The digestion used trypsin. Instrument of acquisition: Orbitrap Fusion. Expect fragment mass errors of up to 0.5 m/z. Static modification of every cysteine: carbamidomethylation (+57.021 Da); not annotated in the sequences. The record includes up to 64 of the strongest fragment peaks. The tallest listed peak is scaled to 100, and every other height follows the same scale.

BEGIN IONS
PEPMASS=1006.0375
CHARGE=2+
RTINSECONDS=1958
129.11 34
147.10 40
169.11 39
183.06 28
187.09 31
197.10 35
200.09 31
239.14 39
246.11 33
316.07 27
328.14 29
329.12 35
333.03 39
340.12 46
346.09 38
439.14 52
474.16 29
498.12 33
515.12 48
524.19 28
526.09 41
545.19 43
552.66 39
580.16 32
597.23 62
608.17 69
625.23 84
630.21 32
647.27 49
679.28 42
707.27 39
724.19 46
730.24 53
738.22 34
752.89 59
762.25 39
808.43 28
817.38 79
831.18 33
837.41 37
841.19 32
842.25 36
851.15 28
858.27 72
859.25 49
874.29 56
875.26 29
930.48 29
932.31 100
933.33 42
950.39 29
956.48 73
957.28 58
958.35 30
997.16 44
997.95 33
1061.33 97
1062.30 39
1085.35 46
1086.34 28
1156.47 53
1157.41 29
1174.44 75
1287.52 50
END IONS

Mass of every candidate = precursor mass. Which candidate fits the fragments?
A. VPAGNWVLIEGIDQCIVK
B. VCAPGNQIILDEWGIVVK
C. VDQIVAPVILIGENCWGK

A, that is, VPAGNWVLIEGIDQCIVK.

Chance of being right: 0.99
Fragment ions: 147.10 -> y1, 169.11 -> a2, 197.10 -> b2, 246.11 -> y2, 439.14 -> b5, 608.17 -> b6-NH3, 625.23 -> b6, 647.27 -> y5, 724.19 -> b7, 762.25 -> y6, 837.41 -> b8, 875.26 -> y7, 932.31 -> y8, 933.33 -> y8+i, 950.39 -> b9, 956.48 -> y17²⁺, 997.16 -> prec-H2O²⁺, 1061.33 -> y9, 1062.30 -> y9+i, 1174.44 -> y10, 1287.52 -> y11